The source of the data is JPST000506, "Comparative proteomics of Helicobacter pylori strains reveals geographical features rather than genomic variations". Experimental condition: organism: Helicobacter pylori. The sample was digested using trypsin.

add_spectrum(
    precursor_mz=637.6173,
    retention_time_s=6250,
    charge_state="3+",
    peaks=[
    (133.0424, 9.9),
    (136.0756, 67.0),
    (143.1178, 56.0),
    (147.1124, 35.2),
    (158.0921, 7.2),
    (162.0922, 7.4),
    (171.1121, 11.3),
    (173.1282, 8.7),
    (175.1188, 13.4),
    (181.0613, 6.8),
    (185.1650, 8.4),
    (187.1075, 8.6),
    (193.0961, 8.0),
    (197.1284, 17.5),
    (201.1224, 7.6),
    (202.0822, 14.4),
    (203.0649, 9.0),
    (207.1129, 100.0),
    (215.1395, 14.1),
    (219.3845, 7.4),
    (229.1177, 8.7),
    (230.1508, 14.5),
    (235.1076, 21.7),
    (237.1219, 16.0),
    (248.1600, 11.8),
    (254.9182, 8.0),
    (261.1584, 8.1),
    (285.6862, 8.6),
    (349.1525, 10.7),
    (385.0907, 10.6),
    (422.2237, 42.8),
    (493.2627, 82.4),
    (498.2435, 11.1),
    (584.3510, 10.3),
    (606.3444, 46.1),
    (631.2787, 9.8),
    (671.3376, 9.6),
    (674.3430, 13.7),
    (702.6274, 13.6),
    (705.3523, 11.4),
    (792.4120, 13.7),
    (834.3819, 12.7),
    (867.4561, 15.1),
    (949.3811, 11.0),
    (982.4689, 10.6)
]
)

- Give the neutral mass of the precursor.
  1909.830 Da, where the mass equals 3 times (m/z − 1.00728).

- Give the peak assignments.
  y1 = 147.11 | int(NS) = 202.08 | int(SD) = 203.06 | a2 = 207.11 | y2-H2O = 230.15 | b2 = 235.11 | y2 = 248.16 | int(FL) = 261.16 | b3 = 349.15 | y4 = 422.22 | y5 = 493.26 | y6 = 606.34 | y8 = 867.46

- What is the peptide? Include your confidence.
  #1 SFNSDGSFSDNFLASSTK (99%)

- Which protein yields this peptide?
  ATP-dependent zinc metalloprotease FtsH (ftsH, P71408, Helicobacter pylori), residues 32 to 49.